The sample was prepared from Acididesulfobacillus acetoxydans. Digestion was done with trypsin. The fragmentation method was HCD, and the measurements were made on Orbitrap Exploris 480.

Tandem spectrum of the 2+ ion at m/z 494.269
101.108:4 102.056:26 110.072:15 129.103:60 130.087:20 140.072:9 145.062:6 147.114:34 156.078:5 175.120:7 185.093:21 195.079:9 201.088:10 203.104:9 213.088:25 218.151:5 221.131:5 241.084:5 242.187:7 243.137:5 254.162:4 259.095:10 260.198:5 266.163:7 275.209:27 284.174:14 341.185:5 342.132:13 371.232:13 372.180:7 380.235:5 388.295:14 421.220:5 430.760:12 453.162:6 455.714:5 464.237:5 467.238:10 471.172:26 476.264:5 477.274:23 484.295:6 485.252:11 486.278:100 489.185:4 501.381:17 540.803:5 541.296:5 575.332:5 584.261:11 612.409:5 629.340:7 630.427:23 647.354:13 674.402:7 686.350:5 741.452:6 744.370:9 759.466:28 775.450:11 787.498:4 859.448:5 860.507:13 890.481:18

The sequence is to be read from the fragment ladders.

The precursor ion at m/z 494.269 carries charge 2+, so its neutral mass is 986.523 Da.

The y series is read from the C-terminus and starts from water plus a proton (19.018):
y1 147.114: +128.096 = K
y2 284.174: +137.060 = H
y4 484.295: +200.121 = perhaps L/I + S, or T + V (order unknown)
y5 647.354: +163.059 = Y
y6 775.450: +128.096 = K
y7 890.481: +115.031 = D
Last y ion to MH+: 97.05 = P

b series, reading in from the N-terminus, initial value a proton (1.007):
b2 213.088: +212.081 = perhaps D + P (order unknown)
b3 341.185: +128.097 = K

So far the sequence reads PDKY(200.121 Da)HK, with masses in place of the unread parts.

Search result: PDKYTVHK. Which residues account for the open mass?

TV weighs 200.116, for the gap of 200.121.
The whole peptide comes to 986.519 Da, against 986.523 measured.

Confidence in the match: firm, 99%
Fragment ions: imm(K) = 101.108; imm(H) = 110.072; y_1-H2O = 129.103; y_1-NH3 = 130.087; y_1 = 147.114; a_2 = 185.093; b_2-H2O = 195.079; b_2 = 213.088; y_2-H2O = 266.163; y_2 = 284.174; b_3 = 341.185; b_7++ = 421.220; y_4 = 484.295; y_5-H2O = 629.340; y_5 = 647.354; b_6-H2O = 686.350; y_6 = 775.450; y_7 = 890.481